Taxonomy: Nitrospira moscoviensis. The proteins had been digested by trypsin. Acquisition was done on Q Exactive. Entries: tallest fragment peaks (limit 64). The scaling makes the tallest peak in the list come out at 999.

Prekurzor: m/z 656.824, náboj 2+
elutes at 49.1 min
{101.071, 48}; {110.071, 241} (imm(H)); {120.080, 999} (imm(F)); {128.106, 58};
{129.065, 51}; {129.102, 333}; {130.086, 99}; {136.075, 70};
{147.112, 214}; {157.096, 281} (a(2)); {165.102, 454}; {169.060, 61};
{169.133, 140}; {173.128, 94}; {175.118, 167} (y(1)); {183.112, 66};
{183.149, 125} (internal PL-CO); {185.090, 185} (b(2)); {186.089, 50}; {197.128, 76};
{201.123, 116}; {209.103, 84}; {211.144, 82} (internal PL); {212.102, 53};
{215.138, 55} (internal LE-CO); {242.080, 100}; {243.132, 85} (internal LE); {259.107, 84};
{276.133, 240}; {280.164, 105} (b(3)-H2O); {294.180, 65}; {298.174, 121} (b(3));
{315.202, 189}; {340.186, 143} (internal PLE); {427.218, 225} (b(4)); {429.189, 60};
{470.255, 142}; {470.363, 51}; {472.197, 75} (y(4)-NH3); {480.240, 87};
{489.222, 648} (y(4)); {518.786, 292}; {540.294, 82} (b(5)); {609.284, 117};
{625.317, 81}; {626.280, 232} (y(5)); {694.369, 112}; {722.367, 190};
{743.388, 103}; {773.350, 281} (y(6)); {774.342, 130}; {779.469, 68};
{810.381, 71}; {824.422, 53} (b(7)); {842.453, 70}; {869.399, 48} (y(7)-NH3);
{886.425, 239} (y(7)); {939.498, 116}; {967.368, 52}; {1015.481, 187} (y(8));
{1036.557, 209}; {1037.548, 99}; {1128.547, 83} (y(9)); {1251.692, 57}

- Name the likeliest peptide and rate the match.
  SPLELFHPGC[+57.0215]R, probability 0.99

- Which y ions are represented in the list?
  y1, y4, y5, y6, y7, y8 and y9.

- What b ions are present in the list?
  b2, b3, b4, b5 and b7.